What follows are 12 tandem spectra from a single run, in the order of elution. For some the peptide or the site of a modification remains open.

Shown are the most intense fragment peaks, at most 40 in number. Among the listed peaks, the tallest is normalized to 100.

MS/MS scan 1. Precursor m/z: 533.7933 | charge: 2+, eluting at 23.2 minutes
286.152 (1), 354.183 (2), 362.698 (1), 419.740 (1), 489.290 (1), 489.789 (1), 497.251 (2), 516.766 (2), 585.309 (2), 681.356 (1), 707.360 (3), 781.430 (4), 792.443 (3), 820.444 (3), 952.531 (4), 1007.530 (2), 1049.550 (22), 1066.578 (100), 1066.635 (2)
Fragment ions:
y_7 781.430
b_2 +RE 286.152
b_4 +PN 497.251
b_6²⁺ +AR 362.698
b_6-NH3 707.360
b_6-NH3²⁺ 354.183
b_7-NH3 820.444
parent 1066.578
Candidate: REPNARLPN
Conf.: 0.85
Competing matches: anything else (0.15)

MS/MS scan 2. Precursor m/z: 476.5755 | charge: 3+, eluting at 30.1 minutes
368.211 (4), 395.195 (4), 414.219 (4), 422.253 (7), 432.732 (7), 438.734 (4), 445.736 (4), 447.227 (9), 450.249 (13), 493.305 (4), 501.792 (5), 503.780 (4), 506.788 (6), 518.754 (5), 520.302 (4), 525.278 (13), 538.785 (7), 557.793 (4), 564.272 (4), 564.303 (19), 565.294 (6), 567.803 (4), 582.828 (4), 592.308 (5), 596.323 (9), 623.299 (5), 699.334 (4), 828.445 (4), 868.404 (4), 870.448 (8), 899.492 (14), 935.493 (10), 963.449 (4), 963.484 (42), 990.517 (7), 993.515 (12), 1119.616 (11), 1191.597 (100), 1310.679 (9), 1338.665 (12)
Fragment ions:
b_8 963.484
b_9²⁺ +I 538.785
b_10 +D 1191.597
b_11 +F 1338.665
y_4-H2O 447.227
b_7-CH4SO 828.445
a_8 935.493
PPEA internal 395.195
PPEAID internal 623.299
Candidate: HKRM[Oxidation]PPEAIDFA
Conf.: 0.50
Competing matches: anything else (0.50)

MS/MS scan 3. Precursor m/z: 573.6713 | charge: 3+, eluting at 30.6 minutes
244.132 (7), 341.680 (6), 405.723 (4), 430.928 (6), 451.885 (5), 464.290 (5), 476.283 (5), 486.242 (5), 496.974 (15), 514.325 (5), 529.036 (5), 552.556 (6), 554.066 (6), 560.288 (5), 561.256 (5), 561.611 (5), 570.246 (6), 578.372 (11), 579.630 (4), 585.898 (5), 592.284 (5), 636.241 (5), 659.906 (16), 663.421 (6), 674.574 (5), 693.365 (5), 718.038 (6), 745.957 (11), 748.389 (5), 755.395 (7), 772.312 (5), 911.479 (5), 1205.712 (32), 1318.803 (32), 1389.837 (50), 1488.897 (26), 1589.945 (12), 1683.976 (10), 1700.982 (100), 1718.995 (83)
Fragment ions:
y_9 1205.712
y_10 +I 1318.803
y_10²⁺ 659.906
y_11 +A 1389.837
y_12 +V 1488.897
y_12³⁺ 496.974
y_13 +T 1589.945
y_4-NH3 592.284
parent 1718.995
Candidate: ETVAIKKVLQDRRY
Conf.: 0.90

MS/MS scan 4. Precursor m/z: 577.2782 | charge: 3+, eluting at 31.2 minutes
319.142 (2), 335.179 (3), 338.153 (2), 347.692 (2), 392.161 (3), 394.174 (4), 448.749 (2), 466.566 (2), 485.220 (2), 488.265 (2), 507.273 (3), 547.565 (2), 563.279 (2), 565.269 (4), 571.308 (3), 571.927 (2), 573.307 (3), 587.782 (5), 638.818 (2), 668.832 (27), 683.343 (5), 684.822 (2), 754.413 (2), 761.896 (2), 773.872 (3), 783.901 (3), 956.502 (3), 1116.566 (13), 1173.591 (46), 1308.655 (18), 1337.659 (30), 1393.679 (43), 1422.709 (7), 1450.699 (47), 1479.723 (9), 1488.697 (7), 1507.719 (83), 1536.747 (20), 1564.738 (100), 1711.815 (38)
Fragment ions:
y_5 394.174
b_13 1116.566
b_14 +G 1173.591
b_15²⁺ +Y 668.832
b_16 +G 1393.679
b_17 +G 1450.699
b_18 +G 1507.719
b_19 +G 1564.738
y_4-H2O 319.142
b_8-NH3²⁺ 347.692
b_19-H2O²⁺ 773.872
a_17 1422.709
a_18 1479.723
a_19 1536.747
Candidate: VARGGGRGSGFGGGYGGGGF
Conf.: 0.90

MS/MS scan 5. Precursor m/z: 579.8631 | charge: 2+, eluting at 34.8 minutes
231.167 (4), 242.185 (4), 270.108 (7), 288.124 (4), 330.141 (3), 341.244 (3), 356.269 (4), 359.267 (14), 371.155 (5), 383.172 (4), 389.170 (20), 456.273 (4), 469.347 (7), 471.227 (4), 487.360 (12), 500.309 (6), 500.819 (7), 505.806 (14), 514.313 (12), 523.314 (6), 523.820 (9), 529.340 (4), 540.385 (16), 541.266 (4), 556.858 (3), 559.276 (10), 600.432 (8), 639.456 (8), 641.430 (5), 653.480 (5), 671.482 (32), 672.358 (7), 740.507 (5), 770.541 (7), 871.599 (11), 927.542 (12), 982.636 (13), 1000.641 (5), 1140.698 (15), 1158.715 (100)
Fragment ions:
y_2 +VL 231.167
y_3 +K 359.267
y_4 +K 487.360
y_6 +AI 671.482
y_7 +V 770.541
y_8 +T 871.599
y_9 +E 1000.641
y_9²⁺ 500.819
y_10²⁺ +G 529.340
b_3 +TGE 288.124
b_4 +T 389.170
b_6 +VA 559.276
b_7 +I 672.358
b_10²⁺ +KKV 514.313
y_4-H2O 469.347
y_9-H2O 982.636
b_3-H2O 270.108
b_4-H2O 371.155
b_6-H2O 541.266
b_10-NH3²⁺ 505.806
parent 1158.715
IK internal 242.185
KKV internal 356.269
Candidate: TGETVAIKKVL
Conf.: 0.99

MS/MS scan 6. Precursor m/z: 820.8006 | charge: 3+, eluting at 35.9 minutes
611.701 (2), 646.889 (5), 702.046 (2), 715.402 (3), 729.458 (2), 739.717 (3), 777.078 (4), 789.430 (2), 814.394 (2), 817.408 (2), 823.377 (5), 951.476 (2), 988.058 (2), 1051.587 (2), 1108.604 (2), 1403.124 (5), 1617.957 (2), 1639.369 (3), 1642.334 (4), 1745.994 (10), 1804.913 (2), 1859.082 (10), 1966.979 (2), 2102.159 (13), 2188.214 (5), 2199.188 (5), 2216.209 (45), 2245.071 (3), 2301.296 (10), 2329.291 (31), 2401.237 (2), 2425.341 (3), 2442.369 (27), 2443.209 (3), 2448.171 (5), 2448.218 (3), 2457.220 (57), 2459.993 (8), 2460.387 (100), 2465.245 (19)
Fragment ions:
y_6 715.402
b_6 729.458
b_11²⁺ 646.889
b_15 1745.994
b_16 +L 1859.082
b_18 +NE 2102.159
b_18²⁺ 1051.587
b_19 +N 2216.209
b_19²⁺ 1108.604
b_20 +L 2329.291
b_19-NH3 2199.188
a_19 2188.214
a_20 2301.296
parent 2460.387
Candidate: RPKHPIKHQGLPQEVLNENLL
Conf.: 0.90

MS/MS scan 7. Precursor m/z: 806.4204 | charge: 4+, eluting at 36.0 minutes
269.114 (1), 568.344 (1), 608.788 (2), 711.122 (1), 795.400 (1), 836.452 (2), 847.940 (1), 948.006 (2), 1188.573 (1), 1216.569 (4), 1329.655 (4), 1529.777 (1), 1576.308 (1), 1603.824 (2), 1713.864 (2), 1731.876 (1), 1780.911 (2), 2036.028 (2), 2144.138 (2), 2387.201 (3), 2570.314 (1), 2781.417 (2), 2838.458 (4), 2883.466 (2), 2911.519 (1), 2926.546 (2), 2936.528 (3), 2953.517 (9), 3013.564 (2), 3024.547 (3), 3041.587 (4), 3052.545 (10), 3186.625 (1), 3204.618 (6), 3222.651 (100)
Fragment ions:
y_2 +SY 269.114
y_7 836.452
y_17 1780.911
y_20 +HII 2144.138
y_26 2781.417
y_27 +G 2838.458
y_29 +VD 3052.545
y_30²⁺ +V 1576.308
b_12 1216.569
b_12²⁺ 608.788
b_13 +I 1329.655
b_15 +IS 1529.777
b_17 +TT 1731.876
b_24 2387.201
b_30 3041.587
b_17-H2O 1713.864
b_29-H2O 2936.528
b_30-NH3 3024.547
a_12 1188.573
a_30 3013.564
parent 3222.651
PKQTI internal 568.344
Candidate: AVVDGHDQVTGHIISTTIGGKNGEPKQTISY
Conf.: 0.90

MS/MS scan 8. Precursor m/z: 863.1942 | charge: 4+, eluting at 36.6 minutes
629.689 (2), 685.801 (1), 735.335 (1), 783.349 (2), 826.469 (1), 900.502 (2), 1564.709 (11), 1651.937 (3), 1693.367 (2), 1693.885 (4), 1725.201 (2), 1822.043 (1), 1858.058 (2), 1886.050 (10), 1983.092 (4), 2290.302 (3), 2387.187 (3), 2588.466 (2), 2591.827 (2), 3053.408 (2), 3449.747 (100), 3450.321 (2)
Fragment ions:
y_12²⁺ 685.801
y_14 +PP 1564.709
y_21 2387.187
b_8 900.502
b_14 1651.937
b_14²⁺ 826.469
b_16 +PH 1886.050
b_17 +P 1983.092
b_20 +PPI 2290.302
b_16-CH4SO 1822.043
a_16 1858.058
parent 3449.747
Candidate: VIGRDM[Oxidation]VIYPKLIHPHPPPISSSEEDYTDK
Conf.: 0.60
Competing matches: anything else (0.40)

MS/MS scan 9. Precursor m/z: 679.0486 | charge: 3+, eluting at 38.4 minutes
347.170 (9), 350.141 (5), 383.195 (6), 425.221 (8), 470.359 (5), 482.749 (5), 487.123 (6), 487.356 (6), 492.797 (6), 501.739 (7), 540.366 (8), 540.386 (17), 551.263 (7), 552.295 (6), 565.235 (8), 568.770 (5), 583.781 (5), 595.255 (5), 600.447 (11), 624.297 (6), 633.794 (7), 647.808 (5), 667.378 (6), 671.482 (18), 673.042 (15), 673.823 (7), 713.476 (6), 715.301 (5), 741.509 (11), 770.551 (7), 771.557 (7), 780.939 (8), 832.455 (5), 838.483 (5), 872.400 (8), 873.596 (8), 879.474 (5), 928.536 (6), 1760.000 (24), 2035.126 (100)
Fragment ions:
y_4 487.356
y_5 +I 600.447
y_6 +A 671.482
y_7 +V 770.551
y_14²⁺ 780.939
y_16 +AK 1760.000
b_3 +FQA 347.170
b_11-H2O²⁺ 624.297
b_12-H2O²⁺ 673.823
parent-H2O³⁺ 673.042
parent 2035.126
y_7+i 771.557
Candidate: FQAKC[Carbamidomethyl]LETGETVAIKKVL
Conf.: 0.90

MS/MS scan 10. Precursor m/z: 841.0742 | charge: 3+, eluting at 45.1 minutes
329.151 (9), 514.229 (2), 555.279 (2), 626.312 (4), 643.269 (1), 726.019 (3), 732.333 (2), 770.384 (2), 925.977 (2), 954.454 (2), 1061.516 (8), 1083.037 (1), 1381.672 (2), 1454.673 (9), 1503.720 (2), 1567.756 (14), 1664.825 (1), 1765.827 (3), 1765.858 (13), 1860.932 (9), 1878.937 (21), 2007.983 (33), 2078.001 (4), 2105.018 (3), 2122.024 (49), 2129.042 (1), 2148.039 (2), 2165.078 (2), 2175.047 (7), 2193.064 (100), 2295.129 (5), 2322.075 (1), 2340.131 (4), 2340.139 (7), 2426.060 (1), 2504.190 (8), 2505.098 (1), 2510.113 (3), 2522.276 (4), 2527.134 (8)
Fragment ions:
y_2 +FY 329.151
y_4 +NA 514.229
y_5 +E 643.269
y_8 +PTI 954.454
b_13 1454.673
b_14 +L 1567.756
b_16 +PT 1765.858
b_17 +I 1878.937
b_18 +E 2007.983
b_19 +N 2122.024
b_19²⁺ 1061.516
b_20 +A 2193.064
b_21 +F 2340.131
b_17-H2O 1860.932
b_20-H2O 2175.047
a_20 2165.078
PTIEN internal 555.279
PTIENA internal 626.312
Candidate: SEIAM[Oxidation]DRLAEAHNLPTIENAFY
Conf.: 0.90

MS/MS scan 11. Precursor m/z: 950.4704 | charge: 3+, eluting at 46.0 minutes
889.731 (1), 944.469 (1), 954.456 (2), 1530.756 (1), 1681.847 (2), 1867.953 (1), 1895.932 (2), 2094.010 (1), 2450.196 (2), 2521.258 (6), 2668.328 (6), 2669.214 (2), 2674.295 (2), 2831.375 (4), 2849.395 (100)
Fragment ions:
y_8 954.456
b_17 1895.932
b_19 +PT 2094.010
b_22 +IEN 2450.196
b_23 +A 2521.258
b_24 +F 2668.328
parent-H2O³⁺ 944.469
parent 2849.395
Candidate: RSTSEIAMDRLAEAHNLPTIENAFY
Conf.: 0.60
Competing matches: anything else (0.40)

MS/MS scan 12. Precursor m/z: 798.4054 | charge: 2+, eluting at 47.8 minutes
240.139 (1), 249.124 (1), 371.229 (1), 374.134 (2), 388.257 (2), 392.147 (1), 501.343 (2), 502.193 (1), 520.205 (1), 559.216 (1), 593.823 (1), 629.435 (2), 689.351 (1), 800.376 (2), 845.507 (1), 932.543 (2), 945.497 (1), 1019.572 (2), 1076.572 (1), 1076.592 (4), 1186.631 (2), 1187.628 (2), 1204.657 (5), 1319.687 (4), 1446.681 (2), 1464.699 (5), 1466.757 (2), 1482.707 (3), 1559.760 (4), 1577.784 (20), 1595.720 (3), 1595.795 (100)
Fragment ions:
y_3 +QKL 388.257
y_4 +I 501.343
y_5 +K 629.435
y_7 +SE 845.507
y_8 +S 932.543
y_9 +S 1019.572
y_10 +G 1076.592
y_11 +Q 1204.657
y_12 +D 1319.687
y_13 +F 1466.757
b_3 +EFD 392.147
b_4 +Q 520.205
b_13 1464.699
y_3-NH3 371.229
y_11-H2O 1186.631
y_11-NH3 1187.628
y_11-H2O²⁺ 593.823
b_3-H2O 374.134
b_4-H2O 502.193
b_5-H2O 559.216
b_13-H2O 1446.681
a_2 249.124
parent 1595.795
Candidate: EFDQGSSSEKIQKL
Conf.: 0.99

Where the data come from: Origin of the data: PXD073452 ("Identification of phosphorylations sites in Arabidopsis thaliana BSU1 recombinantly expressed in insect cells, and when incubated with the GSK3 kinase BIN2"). The sample originates from Arabidopsis thaliana. For digestion, chymotrypsin was used.